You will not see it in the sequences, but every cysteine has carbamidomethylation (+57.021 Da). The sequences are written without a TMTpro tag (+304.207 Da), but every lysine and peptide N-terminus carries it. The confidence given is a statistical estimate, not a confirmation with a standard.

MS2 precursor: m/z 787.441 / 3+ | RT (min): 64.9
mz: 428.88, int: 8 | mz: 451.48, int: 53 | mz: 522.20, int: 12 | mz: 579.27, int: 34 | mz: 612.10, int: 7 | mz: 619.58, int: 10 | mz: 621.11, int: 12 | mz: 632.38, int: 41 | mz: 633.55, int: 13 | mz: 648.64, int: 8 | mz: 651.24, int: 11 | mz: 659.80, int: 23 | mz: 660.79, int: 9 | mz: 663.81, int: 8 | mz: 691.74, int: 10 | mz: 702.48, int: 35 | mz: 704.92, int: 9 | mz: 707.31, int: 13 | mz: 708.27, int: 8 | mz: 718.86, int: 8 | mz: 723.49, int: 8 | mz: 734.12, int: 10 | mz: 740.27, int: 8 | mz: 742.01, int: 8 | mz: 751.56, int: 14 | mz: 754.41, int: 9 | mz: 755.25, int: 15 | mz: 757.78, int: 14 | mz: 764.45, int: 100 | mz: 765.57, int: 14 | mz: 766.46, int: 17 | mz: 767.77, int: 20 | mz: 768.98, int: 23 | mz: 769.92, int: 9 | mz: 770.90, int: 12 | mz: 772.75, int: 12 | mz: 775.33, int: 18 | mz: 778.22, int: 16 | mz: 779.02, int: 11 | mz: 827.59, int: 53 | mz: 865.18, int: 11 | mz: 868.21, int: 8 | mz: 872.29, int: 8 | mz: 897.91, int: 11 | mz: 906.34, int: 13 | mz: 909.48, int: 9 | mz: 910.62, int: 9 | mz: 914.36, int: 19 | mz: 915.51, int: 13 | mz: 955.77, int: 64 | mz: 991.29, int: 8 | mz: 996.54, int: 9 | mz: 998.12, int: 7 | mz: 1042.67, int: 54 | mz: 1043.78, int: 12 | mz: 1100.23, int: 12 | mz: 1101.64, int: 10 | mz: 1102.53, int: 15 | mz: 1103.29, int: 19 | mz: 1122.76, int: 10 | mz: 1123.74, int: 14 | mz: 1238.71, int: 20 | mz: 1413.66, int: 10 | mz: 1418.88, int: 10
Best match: VDLPGQQPVSEQAQQK
Reliability: 0.99
Mods: only the fixed ones | Chemical formula: C90[13C]14H172N24[15N]4O33 | Matched intensity: 43% | From protein: Alpha-2-antiplasmin (Serpinf2, Q61247) | Species: Mus musculus | Measured neutral mass: 2359.301 Da | Cleavage: one end was not made by the enzyme | Residues the ladder does not order: V1-L3, P4-Q6, P8-V9
Interpreted peaks:
* 451.48 = y1 +K
* 579.27 = y2 +Q
* 707.31 = y3 +Q
* 778.22 = y4 +A
* 906.34 = y5 +Q
* 659.80 = y9²⁺
* 865.18 = y13²⁺
* 632.38 = b3 +VDL
* 914.36 = b6 +PGQ
* 1042.67 = b7 +Q
* 1238.71 = b9 +PV
* 663.81 = b10²⁺ +S
* 827.59 = b13²⁺ +EQA
* 955.77 = b15²⁺ +QQ
* 718.86 = b11-H2O²⁺
* 633.55 = b3 isotope
* 915.51 = b6 isotope
* 1043.78 = b7 isotope

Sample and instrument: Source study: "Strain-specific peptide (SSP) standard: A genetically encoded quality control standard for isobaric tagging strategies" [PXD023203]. The sample comes from Mus musculus. Experimental condition: material: liver; mixed channels: liver from 8 mouse strains (129S1/SvImJ, A/J, C57BL/6J, CAST/EiJ, NOD/ShiLtJ, NZO/HlLtJ, PWK/PhJ, WSB/EiJ). Enzymatic digestion was performed using trypsin. Measured on Orbitrap Eclipse (CID). Low-resolution MS/MS; allow 0.5 m/z on fragment masses.